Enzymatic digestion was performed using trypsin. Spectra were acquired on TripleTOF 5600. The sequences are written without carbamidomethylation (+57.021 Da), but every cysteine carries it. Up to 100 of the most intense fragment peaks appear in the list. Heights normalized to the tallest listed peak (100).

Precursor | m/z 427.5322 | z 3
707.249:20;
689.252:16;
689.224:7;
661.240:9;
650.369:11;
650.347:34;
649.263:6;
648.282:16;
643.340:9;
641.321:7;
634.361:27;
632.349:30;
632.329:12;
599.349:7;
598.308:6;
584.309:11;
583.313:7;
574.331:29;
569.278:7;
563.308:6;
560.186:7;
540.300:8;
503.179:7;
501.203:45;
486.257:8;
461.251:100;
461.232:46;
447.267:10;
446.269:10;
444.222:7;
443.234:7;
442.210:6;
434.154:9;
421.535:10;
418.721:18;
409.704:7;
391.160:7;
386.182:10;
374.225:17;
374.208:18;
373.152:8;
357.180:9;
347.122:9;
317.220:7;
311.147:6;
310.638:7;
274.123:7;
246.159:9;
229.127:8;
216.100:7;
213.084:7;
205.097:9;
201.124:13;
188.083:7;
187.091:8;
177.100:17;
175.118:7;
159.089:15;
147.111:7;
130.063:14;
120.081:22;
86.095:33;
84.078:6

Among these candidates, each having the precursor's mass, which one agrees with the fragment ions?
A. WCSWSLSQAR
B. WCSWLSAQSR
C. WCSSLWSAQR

Candidate A.

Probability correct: 99%
Matched peaks: y1 +R (175.118); y2 +A (246.159); y3 +Q (374.208); y4 +S (461.251); y5 +L (574.331); b2 +WC (347.122); b3 +S (434.154); b5 +WS (707.249); y2-NH3 (229.127); y4-H2O (443.234); y4-NH3 (444.222); y6-H2O (643.340); b5-H2O (689.252); a1 (159.089); p-H2O(3+) (421.535); imm. L/I (86.095)